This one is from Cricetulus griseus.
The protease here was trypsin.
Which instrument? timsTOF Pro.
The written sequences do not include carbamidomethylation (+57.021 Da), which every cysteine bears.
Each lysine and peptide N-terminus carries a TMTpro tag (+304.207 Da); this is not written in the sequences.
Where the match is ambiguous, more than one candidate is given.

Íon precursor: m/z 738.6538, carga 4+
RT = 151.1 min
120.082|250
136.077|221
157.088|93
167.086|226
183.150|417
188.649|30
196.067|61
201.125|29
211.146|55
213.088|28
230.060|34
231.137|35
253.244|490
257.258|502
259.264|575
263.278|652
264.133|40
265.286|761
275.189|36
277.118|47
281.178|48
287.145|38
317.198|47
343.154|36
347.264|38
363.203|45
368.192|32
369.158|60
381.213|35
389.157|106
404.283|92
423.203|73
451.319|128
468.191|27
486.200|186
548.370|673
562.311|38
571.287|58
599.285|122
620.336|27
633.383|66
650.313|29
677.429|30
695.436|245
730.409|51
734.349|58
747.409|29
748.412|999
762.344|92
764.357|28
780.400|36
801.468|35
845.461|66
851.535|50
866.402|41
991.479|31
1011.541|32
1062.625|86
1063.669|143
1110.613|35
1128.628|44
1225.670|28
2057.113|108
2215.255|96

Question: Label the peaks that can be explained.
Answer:
- 451.319: y1
- 548.370: y2
- 695.436: y3
- 851.535: y5
- 1062.625: y7
- 404.283: b1
- 633.383: b3
- 748.412: b4
- 845.461: b5
- 1128.628: b8
- 1225.670: b9
- 677.429: y3-H2O
- 730.409: b4-H2O
- 1011.541: b7-H2O
- 1110.613: b8-H2O
- 368.192: PNGV internal
- 381.213: PPSV internal
- 486.200: PICD internal
- 599.285: PICDL internal
- 762.344: PICDLY internal
- 120.082: F immonium
- 136.077: Y immonium

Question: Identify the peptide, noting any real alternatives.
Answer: VQTDPPSVPICDLYPNGVFPK (firm)